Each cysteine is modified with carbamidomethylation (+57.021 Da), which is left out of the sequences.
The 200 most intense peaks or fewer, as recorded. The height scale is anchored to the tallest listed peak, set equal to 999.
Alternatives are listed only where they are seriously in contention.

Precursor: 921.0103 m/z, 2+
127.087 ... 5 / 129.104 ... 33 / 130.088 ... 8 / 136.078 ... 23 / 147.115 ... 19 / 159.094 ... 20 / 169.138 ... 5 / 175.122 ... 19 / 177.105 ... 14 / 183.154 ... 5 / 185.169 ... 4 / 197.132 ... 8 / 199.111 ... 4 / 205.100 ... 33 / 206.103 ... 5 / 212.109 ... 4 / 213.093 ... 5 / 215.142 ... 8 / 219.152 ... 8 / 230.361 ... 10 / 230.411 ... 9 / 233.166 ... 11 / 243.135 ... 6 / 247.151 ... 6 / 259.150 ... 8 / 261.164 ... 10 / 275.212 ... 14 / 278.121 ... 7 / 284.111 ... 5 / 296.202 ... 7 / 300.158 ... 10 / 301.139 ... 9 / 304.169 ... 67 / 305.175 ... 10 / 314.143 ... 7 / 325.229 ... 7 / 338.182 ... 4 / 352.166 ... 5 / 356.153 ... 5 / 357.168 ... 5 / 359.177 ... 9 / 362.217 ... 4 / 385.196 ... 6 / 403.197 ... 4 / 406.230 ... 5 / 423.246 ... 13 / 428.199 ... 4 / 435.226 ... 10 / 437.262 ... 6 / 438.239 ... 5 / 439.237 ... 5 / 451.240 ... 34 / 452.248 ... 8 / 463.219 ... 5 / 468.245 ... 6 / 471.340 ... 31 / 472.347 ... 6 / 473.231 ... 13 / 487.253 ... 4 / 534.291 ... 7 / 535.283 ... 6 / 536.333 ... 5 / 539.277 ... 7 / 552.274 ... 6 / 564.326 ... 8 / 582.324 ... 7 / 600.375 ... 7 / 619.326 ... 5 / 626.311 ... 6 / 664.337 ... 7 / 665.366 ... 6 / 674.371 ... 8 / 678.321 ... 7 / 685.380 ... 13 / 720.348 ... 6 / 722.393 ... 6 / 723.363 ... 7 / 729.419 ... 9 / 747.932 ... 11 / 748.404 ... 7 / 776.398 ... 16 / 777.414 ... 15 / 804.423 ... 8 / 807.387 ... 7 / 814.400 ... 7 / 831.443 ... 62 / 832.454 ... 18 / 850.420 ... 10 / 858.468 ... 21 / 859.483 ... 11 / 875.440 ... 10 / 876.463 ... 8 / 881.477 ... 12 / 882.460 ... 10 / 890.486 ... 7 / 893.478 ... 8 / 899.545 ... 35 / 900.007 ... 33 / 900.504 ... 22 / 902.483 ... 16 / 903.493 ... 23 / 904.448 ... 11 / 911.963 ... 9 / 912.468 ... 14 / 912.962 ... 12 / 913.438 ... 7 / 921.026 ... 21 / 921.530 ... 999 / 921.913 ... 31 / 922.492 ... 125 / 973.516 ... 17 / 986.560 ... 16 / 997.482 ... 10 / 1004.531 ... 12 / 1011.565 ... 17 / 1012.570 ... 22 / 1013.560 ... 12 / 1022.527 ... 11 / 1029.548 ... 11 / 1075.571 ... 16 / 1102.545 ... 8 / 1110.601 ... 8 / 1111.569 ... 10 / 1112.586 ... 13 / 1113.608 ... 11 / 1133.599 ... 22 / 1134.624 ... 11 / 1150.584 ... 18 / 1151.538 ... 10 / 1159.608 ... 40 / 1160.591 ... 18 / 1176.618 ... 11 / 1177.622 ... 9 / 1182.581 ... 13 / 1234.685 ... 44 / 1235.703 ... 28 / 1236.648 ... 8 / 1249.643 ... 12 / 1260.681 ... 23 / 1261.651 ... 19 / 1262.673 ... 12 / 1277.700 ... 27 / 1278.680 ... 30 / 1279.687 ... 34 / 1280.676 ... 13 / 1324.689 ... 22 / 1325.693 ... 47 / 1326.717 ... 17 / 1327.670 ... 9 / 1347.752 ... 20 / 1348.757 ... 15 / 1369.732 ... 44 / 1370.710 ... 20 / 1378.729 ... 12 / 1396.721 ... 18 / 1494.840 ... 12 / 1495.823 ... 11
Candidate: unassigned

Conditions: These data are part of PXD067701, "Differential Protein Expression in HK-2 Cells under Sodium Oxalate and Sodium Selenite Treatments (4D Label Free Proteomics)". Sampled organism(s): Homo sapiens. Sample details: strain: HK-2; material: cells. Protease: trypsin. The instrument was Q Exactive, and the fragmentation method was HCD.